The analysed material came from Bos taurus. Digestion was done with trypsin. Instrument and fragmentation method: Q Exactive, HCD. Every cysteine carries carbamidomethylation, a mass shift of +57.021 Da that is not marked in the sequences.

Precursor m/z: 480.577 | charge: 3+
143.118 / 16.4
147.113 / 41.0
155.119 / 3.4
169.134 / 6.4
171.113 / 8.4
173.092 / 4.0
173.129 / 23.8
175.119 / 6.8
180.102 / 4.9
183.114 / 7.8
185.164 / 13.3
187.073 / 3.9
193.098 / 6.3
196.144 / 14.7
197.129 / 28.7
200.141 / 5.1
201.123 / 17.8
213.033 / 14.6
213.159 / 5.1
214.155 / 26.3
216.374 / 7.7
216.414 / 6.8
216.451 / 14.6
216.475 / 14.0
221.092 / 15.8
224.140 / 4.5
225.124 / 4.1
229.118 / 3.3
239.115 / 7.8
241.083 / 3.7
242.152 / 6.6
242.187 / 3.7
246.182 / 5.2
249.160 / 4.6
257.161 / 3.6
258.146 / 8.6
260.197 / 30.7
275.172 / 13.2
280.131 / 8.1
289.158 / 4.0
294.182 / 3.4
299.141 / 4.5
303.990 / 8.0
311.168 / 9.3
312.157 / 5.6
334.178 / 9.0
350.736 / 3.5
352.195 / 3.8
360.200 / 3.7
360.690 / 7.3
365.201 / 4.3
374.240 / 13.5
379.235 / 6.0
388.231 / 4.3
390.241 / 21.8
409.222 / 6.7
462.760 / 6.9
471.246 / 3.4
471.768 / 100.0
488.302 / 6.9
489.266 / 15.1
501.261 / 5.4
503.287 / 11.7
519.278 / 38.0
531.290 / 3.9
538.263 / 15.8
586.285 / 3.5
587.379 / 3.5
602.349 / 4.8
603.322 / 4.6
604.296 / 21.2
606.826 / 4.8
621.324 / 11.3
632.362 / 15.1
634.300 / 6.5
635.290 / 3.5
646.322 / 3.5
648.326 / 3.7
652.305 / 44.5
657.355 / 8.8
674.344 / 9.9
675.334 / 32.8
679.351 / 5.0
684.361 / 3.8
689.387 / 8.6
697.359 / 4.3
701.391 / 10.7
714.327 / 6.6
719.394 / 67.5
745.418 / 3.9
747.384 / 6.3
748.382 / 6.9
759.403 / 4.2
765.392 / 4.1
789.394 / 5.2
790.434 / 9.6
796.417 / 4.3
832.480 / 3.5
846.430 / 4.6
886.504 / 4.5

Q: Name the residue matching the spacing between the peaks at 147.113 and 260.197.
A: Spacing 113.084 -> leucine or isoleucine (L/I), residue mass 113.084.

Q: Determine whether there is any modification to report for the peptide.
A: Yes, this peptide has deamidation on N10.

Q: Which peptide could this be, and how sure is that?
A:
- HTLGENIADN(deam)GGLK (99%)

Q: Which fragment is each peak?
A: 652.31 b6+, 147.11 y1+, 675.33 y7+, 260.20 y2+, 604.30 y6+, 538.26 b5+, 489.27 y5+, 374.24 y4+, 239.12 b2+, 409.22 b4+, 634.30 b6-H2O+, 747.38 b7-H2O+, 765.39 b7+, 352.20 b3+, 242.19 y2-H2O+, 586.29 y6-H2O+